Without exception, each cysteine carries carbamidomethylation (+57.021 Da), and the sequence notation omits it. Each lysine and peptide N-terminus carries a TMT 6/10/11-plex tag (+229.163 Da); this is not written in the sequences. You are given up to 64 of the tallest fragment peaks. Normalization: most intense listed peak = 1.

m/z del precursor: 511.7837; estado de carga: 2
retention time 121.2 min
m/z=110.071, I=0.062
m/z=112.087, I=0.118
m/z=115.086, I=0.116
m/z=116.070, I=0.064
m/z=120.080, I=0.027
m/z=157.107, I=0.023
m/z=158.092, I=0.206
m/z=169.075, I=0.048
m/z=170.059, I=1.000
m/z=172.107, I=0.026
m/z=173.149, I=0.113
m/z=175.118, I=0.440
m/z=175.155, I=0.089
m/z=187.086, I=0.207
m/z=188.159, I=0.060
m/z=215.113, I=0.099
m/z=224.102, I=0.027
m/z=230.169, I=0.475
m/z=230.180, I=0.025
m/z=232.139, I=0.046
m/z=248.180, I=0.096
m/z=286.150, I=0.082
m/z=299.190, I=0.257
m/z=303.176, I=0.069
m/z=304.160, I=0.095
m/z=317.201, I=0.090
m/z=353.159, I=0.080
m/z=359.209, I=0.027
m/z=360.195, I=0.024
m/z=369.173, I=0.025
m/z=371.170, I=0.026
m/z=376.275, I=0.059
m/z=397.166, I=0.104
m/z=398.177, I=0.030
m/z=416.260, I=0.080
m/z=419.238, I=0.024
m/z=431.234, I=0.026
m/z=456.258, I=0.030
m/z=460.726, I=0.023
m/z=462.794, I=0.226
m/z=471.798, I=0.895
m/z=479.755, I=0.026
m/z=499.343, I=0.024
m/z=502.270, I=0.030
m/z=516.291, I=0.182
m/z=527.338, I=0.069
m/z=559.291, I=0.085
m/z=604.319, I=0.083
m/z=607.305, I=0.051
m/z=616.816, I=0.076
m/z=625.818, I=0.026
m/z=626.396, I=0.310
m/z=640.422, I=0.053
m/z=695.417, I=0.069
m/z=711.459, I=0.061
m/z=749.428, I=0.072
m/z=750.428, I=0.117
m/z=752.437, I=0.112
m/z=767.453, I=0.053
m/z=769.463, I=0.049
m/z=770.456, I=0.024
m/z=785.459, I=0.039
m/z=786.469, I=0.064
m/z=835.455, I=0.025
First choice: S[+79.9663]PILAGR
How sure: 0.99
Modifications: phosphorylation on S1 | Formula: C39[13C]4H77N11[15N]O14P | Mass error: +0.4 ppm | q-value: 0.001 | Taxon: Chlamydomonas reinhardtii | Stretches of unproven order: P2-I3
Fragment assignments: Imm-R-NH3 (112.087), y1-H2O (157.107), y1-NH3 (158.092), y1 (175.118), y2-NH3 (215.113), cleaved tag (230.169), y2 (232.139), y3-NH3 (286.150), y3 (303.176), a1 (369.173), b1 (397.166), y4 (416.260), parent-H3PO4^2 (462.794), b3 (607.305), y6 (626.396)

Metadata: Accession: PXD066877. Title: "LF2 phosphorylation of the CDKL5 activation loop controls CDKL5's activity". organism=Chlamydomonas reinhardtii. Experimental condition: method: TMT 6-plex, Q Exactive Plus. The sample was digested using trypsin. Fragmented using HCD.